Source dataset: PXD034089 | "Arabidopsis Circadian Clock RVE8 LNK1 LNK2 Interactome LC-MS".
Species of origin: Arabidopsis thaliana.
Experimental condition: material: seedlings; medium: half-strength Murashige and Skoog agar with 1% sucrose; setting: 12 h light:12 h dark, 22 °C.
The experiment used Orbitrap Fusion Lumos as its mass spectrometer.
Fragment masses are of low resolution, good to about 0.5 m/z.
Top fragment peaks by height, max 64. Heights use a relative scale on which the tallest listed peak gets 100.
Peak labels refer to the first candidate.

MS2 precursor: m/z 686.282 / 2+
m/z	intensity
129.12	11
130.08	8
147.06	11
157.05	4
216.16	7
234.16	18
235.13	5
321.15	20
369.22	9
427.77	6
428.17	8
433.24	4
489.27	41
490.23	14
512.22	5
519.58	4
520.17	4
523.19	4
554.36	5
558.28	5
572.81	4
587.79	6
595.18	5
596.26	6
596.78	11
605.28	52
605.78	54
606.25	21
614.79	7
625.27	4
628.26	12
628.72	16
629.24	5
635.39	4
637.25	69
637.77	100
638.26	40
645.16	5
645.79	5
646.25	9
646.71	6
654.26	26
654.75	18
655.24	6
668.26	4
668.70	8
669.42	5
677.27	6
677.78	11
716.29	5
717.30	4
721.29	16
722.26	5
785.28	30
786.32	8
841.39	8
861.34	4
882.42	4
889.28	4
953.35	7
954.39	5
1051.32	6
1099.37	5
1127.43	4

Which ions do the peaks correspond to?
- 147.06: y1 +K
- 234.16: y2 +S
- 321.15: y3 +S
- 489.27: y5 +PA
- 433.24: b3 +RM[Oxidation]E
- 490.23: b4 +G
- 716.29: b6 +PE
- 216.16: y2-H2O
- 558.28: y6-H3PO4
- 841.39: y9-H3PO4
- 953.35: b9-H3PO4
- 1127.43: b11-H3PO4
- 129.12: a1 or y1-H2O
- 785.28: y7 or b7-H3PO4
- 637.77: prec-H3PO4++
- 677.27: prec-H2O++
- 954.39: b9-H3PO4 isotope

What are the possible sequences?
RM[Oxidation]EGPES[Phospho]PASSK, probability 0.99